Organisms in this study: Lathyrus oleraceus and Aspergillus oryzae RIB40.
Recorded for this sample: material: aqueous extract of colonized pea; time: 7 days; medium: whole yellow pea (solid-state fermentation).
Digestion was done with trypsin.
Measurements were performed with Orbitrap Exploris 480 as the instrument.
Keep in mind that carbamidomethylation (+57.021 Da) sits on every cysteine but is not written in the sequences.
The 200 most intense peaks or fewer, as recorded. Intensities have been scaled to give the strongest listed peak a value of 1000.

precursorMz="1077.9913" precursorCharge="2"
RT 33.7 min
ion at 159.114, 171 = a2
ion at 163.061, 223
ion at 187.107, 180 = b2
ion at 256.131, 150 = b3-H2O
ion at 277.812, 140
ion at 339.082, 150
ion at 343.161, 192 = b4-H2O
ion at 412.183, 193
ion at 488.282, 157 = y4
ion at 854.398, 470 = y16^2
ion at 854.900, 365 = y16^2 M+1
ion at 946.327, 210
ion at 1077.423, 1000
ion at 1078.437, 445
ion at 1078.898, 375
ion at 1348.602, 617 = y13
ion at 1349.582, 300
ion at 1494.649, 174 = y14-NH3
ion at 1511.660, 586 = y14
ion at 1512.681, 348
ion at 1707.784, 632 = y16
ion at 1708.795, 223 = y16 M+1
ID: SVSSSPVYGDGQTDDTANINK
Confidence: highly likely
Modifications: none
Molecular formula: C88H139N25O38
Mass error: -1.5 ppm
Cleavages seen: 5 of 20
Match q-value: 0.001
Protein: DNA, SC020 (AO090020000144, Q2U4Z2)
Protein's organism: Aspergillus oryzae
Neutral mass: 2153.968 Da
Order not shown by the fragments: S1-V2, P6-V7, G9-A17, N18-K21